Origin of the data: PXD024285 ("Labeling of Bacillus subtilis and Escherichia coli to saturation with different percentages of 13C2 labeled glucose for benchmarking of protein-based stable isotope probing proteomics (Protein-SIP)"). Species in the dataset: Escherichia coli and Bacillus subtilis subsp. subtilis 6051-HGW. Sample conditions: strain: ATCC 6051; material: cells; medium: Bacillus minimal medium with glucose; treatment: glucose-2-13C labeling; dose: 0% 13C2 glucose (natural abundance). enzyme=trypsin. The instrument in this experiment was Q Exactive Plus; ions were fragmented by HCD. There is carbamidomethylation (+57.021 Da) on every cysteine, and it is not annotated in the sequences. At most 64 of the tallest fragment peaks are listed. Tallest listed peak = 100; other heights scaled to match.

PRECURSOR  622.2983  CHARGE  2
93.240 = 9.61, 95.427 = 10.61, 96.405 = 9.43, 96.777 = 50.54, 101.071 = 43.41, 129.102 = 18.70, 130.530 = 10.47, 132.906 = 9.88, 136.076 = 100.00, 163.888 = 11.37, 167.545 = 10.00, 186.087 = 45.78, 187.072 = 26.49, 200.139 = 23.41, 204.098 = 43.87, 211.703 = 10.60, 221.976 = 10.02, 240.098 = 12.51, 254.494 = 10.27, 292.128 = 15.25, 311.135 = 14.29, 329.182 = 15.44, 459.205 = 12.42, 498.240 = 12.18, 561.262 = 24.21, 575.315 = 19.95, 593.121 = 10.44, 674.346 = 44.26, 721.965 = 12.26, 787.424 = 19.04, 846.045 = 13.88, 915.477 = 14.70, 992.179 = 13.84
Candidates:
1. AKEFVTNSYQG	0.90
Modified residues: none
Elemental formula: C55H82N14O19
Theoretical neutral mass: 1242.5881 Da
Bonds covered: 4 of 10
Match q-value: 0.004
Observed mass: 1242.582 Da
Peak annotations:
101.071: imm. Q
136.076: imm. Y
186.087: y2-H2O
187.072: y2-NH3
200.139: b2
204.098: y2
329.182: b3
575.315: b5